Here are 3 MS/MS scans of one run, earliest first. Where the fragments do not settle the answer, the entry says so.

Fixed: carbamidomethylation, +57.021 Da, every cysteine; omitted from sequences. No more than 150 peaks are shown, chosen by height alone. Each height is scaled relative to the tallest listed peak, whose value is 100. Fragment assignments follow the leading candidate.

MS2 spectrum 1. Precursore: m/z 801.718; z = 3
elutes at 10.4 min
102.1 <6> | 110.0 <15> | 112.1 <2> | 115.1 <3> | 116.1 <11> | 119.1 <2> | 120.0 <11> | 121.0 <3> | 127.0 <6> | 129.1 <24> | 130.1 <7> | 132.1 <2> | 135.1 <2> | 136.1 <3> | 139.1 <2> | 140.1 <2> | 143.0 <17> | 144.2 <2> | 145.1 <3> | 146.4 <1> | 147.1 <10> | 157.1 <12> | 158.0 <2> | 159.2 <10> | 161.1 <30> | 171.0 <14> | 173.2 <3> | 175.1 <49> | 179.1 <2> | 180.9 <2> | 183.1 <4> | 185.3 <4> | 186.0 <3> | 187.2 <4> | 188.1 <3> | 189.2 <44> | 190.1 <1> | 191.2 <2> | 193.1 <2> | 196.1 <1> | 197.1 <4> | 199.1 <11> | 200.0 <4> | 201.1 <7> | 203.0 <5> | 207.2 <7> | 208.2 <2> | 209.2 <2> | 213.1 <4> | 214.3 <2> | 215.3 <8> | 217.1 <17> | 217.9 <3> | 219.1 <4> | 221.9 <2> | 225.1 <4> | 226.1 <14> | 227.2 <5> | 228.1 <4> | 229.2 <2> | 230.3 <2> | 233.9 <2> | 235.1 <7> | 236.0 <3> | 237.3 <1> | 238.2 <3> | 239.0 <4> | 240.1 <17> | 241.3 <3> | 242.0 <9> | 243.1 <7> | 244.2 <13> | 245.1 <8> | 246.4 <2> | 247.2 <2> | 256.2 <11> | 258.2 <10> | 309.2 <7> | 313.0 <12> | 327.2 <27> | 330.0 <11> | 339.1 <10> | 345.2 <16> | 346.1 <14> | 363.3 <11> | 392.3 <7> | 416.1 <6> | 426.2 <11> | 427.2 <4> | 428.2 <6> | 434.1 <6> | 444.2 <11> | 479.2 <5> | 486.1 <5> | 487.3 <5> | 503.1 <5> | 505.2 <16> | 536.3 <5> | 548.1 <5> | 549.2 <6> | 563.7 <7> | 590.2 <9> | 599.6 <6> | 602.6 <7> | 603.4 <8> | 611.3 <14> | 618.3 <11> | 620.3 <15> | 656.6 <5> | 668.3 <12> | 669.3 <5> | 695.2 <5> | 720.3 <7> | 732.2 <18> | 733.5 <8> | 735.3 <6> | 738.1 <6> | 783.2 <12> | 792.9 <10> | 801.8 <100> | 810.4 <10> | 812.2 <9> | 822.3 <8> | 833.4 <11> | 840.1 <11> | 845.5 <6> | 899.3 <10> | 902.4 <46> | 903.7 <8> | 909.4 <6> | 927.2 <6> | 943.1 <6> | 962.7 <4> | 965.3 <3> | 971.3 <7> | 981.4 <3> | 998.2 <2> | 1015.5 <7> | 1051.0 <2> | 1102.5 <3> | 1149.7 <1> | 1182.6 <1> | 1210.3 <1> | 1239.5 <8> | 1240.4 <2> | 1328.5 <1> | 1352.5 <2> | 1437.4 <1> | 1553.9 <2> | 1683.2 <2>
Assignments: 110.0: immonium H, 157.1: y1-H2O, 161.1: a2, 171.0: b2-H2O, 175.1: y1, 189.2: b2, 196.1: y3++, 444.2: b5-H2O, 505.2: y4, 618.3: y5, 620.3: y11++, 695.2: b14++, 720.3: y13++, 732.2: y6, 845.5: y7, 899.3: y16++, 902.4: y8, 943.1: y17++, 971.3: y18++, 1015.5: y9, 1102.5: y10, 1239.5: y11, 1240.4: y11 M+1, 1352.5: y12, 1553.9: y14
Call: TSSSVGSDENSLHSLGLNLNTDR
Reliability: 0.99
Not ruled out: -
Theoretical neutral mass: 2402.1310 Da | Order not shown by the fragments: T1-S2, S3-V5, D8-E9, T21-D22

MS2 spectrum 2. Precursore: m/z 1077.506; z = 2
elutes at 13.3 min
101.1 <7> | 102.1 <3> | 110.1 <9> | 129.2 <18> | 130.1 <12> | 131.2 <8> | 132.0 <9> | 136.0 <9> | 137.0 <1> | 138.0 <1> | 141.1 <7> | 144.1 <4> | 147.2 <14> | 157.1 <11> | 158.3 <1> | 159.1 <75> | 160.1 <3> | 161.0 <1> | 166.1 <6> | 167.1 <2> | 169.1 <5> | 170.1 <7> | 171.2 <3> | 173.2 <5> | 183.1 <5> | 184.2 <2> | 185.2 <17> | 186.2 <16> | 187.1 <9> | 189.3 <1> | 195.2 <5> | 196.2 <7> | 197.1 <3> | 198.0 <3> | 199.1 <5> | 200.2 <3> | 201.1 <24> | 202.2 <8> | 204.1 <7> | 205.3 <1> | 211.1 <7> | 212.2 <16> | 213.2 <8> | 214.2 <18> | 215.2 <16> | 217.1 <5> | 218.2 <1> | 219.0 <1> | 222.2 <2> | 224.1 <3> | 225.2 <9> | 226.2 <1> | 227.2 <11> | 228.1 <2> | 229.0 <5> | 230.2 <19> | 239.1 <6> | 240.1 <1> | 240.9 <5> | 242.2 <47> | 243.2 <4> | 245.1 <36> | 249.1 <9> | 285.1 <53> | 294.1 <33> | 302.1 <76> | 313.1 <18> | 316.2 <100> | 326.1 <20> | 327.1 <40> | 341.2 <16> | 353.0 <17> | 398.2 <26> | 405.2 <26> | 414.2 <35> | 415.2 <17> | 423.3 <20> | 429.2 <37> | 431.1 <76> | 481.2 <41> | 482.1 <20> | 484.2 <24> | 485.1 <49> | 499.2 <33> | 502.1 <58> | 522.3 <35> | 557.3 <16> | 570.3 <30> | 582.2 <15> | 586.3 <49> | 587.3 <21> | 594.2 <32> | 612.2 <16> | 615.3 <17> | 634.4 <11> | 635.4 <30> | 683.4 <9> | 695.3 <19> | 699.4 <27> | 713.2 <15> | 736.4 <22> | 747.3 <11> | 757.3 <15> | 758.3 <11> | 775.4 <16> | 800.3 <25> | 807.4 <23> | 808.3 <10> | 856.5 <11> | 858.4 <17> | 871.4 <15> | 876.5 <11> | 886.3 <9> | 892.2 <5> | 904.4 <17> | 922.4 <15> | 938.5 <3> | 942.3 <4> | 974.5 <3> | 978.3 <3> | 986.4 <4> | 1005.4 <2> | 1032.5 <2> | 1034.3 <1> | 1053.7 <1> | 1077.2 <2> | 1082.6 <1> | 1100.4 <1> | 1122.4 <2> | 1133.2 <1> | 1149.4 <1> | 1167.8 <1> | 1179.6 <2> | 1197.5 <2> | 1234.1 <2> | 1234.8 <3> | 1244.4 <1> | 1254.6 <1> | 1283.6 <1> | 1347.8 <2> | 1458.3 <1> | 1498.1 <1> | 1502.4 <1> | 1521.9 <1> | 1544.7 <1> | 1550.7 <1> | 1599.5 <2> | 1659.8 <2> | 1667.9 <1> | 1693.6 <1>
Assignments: 129.2: y1-H2O, 136.0: immonium Y, 147.2: y1, 294.1: y2, 302.1: b2, 405.2: y3-H2O, 423.3: y3, 431.1: b3, 484.2: b4-H2O, 502.1: b4, 586.3: y4, 615.3: b5, 699.4: y5, 800.3: y6, 856.5: b7, 871.4: y7, 986.4: y8, 1197.5: y10
Call: WDEALQLTPNDATLYEM[+15.9949]K
Reliability: 0.99
Not ruled out: -
Theoretical neutral mass: 2152.9987 Da | Order not shown by the fragments: W1-D2, Q6-L7, P9-N10

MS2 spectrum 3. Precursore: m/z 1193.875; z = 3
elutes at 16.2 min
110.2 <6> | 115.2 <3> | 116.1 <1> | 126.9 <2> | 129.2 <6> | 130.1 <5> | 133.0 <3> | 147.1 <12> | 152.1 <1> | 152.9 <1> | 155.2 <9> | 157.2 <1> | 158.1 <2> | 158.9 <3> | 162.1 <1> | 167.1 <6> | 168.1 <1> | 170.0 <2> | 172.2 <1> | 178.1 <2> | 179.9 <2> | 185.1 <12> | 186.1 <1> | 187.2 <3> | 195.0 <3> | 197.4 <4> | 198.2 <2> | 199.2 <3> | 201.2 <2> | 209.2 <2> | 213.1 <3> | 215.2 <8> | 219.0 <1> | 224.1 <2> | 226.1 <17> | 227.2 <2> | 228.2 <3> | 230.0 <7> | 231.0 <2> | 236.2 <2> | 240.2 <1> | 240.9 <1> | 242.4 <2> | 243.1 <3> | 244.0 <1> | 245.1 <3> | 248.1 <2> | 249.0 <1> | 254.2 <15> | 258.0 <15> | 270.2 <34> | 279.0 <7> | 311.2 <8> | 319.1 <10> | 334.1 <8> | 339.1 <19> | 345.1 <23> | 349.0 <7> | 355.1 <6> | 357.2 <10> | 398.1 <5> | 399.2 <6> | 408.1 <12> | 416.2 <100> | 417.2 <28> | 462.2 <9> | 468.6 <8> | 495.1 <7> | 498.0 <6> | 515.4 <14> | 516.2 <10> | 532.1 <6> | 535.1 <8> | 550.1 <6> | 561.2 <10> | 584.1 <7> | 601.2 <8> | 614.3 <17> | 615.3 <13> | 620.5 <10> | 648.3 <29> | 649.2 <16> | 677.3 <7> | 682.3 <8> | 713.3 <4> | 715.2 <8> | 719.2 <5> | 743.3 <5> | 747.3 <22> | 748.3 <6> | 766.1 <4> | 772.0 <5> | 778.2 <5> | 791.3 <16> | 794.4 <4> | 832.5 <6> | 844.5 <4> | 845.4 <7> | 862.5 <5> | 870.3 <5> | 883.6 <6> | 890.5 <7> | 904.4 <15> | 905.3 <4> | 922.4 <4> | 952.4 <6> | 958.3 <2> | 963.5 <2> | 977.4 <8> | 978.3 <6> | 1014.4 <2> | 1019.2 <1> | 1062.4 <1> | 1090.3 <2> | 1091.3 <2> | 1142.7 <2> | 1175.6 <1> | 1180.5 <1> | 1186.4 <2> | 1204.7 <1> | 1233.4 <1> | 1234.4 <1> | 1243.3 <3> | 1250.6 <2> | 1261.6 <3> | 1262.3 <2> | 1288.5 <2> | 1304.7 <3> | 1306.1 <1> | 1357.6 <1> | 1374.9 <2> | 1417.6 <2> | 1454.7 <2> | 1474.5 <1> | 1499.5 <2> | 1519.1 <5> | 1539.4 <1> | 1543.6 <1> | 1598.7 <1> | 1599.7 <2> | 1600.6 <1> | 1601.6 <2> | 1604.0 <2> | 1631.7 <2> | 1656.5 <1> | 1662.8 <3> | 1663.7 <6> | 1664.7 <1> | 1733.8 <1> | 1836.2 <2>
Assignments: 110.2: immonium H, 147.1: y1, 245.1: y2-NH3, 258.0: y5++, 319.1: y3, 398.1: b4, 399.2: y4-NH3, 416.2: y4, 417.2: y4 M+1, 515.4: y5, 535.1: b5, 648.3: b6, 649.2: b6 M+1, 747.3: b7, 748.3: b7 M+1, 845.4: b8-NH3, 862.5: b8, 963.5: y8, 977.4: b9, 978.3: b9 M+1, 1304.7: b12, 1662.8: y15
Call: ADPNHLVDDLLTPCSPGDPGAIEMTWM[+15.9949]DVPGDK
Reliability: 0.45
Not ruled out: ADPNHLVDDLLTPCSPGDPGAIEM[+15.9949]TWMDVPGDK [0.40]

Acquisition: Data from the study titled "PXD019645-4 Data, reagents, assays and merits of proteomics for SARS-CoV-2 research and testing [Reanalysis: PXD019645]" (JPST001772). Spectral libraries for DIA and PRM assays of viral proteins were also generated. Cell lysates digested, fractionated, analysed by LC-MS/MS on an Orbitrap Fusion Lumos. The digesting enzyme was trypsin. Spectra from Orbitrap Fusion Lumos. Fragment masses are of low resolution, good to about 0.5 m/z.